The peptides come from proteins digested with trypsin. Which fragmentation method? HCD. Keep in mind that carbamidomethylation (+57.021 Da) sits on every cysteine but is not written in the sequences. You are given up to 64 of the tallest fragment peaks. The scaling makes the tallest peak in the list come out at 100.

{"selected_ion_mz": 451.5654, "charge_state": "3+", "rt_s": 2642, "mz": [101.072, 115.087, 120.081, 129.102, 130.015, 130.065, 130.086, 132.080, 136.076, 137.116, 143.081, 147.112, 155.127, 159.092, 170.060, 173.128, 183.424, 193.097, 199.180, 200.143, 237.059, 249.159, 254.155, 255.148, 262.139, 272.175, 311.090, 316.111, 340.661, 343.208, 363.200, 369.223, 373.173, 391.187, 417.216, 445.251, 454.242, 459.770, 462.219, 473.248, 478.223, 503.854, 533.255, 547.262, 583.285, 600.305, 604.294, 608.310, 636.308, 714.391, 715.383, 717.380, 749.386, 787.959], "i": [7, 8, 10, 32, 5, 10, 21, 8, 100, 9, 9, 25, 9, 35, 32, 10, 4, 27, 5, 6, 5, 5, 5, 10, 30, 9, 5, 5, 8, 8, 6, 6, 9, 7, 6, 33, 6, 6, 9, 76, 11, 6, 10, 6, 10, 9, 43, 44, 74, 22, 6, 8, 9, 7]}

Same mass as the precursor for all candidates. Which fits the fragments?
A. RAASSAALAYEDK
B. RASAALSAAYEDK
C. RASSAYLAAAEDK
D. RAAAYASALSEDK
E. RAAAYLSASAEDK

RASSAYLAAAEDK (C). b and y ion matches: 4 for A, 3 for B, 10 for C, 4 for D and 4 for E.

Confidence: 0.99
Ions assigned: 136.08 = imm. Y, 473.25 = b5+, 636.31 = b6+, 608.31 = a6+, 604.29 = y6+, 445.25 = a5+, 129.10 = y1-H2O+, 262.14 = y2+, 193.10 = b4-NH3++, 147.11 = y1+, 130.09 = y1-NH3+, 533.26 = y5+, 462.22 = y4+, 749.39 = b7+, 373.17 = y3-H2O+, 143.08 = internal AA, 717.38 = y7+, 115.09 = internal AA-CO, 391.19 = y3+, 316.11 = internal AED